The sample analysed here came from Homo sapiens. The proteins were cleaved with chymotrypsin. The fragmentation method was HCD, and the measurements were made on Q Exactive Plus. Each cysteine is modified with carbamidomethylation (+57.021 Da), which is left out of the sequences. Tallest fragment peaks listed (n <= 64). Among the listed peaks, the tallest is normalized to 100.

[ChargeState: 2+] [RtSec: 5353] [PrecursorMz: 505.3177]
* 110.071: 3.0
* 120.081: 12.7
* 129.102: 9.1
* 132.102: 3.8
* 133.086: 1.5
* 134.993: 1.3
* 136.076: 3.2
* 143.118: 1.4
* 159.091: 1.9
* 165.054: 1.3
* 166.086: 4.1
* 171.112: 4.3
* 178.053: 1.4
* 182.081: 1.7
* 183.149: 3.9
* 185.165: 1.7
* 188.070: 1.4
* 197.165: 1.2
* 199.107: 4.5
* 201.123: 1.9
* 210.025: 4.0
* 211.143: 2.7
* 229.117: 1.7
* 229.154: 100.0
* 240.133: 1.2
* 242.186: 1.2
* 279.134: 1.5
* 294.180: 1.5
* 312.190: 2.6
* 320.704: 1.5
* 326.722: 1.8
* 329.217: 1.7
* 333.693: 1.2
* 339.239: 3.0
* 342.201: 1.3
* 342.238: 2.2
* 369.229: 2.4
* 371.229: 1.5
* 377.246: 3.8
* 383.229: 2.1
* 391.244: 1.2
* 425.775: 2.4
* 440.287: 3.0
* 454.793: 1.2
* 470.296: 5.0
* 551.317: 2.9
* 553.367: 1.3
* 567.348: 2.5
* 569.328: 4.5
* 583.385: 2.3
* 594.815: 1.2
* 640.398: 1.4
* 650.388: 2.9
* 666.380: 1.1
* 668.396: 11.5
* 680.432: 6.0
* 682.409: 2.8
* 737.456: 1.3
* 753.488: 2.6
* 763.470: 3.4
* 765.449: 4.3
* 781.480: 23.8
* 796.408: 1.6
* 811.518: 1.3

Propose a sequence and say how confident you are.
#1 TPLKEVLPL (secure, 99%)

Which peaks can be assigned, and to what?
132.102 (y1), 171.112 (a2), 199.107 (b2), 201.123 (internal EV-CO), 211.143 (y2-H2O), 229.117 (internal EV), 229.154 (y2), 242.186 (internal LK), 294.180 (b3-H2O), 312.190 (b3), 339.239 (internal PLK), 342.201 (internal EVL), 342.238 (y3), 371.229 (internal LKE), 391.244 (b7++), 440.287 (b4), 454.793 (y8++), 470.296 (internal LKEV), 551.317 (b5-H2O), 567.348 (internal PLKEV), 569.328 (b5), 640.398 (a6), 650.388 (b6-H2O), 668.396 (b6), 680.432 (y6-H2O), 753.488 (a7), 763.470 (b7-H2O), 781.480 (b7)

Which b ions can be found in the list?
b2, b3, b4, b5, b6 and b7.

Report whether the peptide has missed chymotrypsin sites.
The number of missed sites is 1: after L3.